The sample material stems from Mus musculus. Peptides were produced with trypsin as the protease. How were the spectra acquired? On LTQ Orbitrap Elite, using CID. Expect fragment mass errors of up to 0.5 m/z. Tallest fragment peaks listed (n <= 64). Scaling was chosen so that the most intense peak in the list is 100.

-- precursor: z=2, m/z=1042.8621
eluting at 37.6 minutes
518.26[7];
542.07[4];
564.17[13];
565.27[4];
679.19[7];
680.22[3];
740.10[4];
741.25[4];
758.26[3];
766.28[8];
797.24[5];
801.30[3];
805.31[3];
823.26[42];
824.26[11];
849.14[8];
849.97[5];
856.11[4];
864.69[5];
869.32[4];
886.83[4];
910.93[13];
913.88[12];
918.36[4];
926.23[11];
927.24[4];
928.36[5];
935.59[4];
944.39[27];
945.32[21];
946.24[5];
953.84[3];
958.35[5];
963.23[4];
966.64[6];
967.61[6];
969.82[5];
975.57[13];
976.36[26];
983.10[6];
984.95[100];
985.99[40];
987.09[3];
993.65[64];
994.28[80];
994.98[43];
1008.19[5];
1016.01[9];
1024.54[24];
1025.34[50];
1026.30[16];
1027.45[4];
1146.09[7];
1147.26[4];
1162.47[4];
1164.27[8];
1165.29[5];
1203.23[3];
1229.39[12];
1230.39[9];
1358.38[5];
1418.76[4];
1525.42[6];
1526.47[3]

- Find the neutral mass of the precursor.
  2083.710 Da, which is the difference m/z − 1.00728 multiplied by 2.

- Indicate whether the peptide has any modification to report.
  Yes (phosphorylation on S6).

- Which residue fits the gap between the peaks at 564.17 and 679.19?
  They sit 115.02 apart, and that matches aspartate (D) (residue mass 115.03).

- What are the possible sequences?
  EEEGDS(+79.97)EGEGYGSDSNTSR (near certain, 99%)

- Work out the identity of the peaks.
  542.07 [b_5-H2O] | 564.17 [y_5] | 565.27 [y_5 iso1] | 679.19 [y_6] | 680.22 [y_6 iso1] | 758.26 [b_7-H3PO4] | 766.28 [y_7] | 805.31 [y_8-H2O] | 823.26 [y_8] | 824.26 [y_8 iso1] | 849.14 [y_16 2+] | 856.11 [b_7] | 913.88 [y_17 2+] | 994.28 [parent-H3PO4 2+] | 1164.27 [b_11-H3PO4] | 1165.29 [b_11-H3PO4 iso1] | 1229.39 [y_12] | 1230.39 [y_12 iso1] | 1358.38 [y_13] | 1525.42 [y_14] | 1526.47 [y_14 iso1]

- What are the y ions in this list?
  y5, y6, y7, y8, y12, y13, y14, y16 and y17.

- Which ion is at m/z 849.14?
  Assignment for m/z 849.14: y_16 2+, i.e. the last 16 residues (GDSEGEGYGSDSNTSR), charge 2+.